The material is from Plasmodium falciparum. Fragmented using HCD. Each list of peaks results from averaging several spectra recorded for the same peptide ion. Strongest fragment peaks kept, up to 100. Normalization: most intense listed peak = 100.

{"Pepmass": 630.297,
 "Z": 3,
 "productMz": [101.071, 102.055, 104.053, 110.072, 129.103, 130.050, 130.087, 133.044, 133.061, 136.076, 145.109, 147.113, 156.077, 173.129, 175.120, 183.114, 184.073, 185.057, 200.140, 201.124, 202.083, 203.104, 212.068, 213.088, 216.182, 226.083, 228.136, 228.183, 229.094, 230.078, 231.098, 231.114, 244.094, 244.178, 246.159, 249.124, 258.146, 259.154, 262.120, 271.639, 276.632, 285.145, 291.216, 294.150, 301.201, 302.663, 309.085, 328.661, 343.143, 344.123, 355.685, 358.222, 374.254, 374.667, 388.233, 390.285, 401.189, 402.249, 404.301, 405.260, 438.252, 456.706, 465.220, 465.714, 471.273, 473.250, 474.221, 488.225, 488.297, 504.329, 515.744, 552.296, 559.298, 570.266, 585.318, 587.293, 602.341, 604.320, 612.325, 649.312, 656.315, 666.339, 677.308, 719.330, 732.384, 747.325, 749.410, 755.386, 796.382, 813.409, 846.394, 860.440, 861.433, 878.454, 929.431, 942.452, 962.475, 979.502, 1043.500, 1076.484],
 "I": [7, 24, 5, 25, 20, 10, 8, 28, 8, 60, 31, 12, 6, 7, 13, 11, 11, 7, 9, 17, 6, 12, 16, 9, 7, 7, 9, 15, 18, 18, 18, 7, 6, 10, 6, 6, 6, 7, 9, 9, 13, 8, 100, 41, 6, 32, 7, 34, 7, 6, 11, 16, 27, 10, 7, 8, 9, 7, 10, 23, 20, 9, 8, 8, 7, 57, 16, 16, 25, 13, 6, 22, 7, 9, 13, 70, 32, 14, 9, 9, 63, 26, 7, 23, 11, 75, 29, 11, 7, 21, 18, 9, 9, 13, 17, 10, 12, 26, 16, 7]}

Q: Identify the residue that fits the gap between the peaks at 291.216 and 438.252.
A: For a gap of 147.036, the match is methionine (M) with oxidation, with residue mass 147.035.

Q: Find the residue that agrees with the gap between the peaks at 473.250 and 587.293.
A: A difference of 114.043 is observed; it matches asparagine (N), residue mass 114.043.

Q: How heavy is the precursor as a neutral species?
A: (m/z − 1.00728) × 3 = 1887.869 Da.

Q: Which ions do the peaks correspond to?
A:
m/z 291.216: y1
m/z 438.252: y2
m/z 552.296: y3
m/z 666.339: y4
m/z 813.409: y5
m/z 942.452: y6
m/z 1043.500: y7
m/z 244.178: b1
m/z 358.222: b2
m/z 473.250: b3
m/z 587.293: b4
m/z 747.325: b5
m/z 846.394: b6
m/z 1076.484: b8
m/z 374.254: y2-CH4SO
m/z 488.297: y3-CH4SO
m/z 602.341: y4-CH4SO
m/z 649.312: y4-NH3
m/z 749.410: y5-CH4SO
m/z 796.382: y5-NH3
m/z 878.454: y6-CH4SO
m/z 979.502: y7-CH4SO
m/z 570.266: b4-NH3
m/z 929.431: b7-H2O
m/z 216.182: a1
m/z 559.298: a4
m/z 719.330: a5
m/z 344.123: internal NDN
m/z 102.055: imm E
m/z 104.053: imm M
m/z 133.044: imm C(cam)
m/z 145.109: intact tag

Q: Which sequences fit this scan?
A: [iTRAQ4plex]-VNDNC[Carbamidomethyl]VTEFNNM[Oxidation]K[iTRAQ4plex]
Conf.: very high

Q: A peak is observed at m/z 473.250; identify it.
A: The peak at m/z 473.250 is assigned to b3, which represents the first 3 residues (VND), charge 1+.

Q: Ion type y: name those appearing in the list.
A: y1, y2, y3, y4, y5, y6 and y7.

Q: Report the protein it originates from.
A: Cofilin/actin-depolymerizing factor homolog 1 (PFE0165w, Q8I467), residues 7 to 19.

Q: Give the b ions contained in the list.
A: b1, b2, b3, b4, b5, b6 and b8.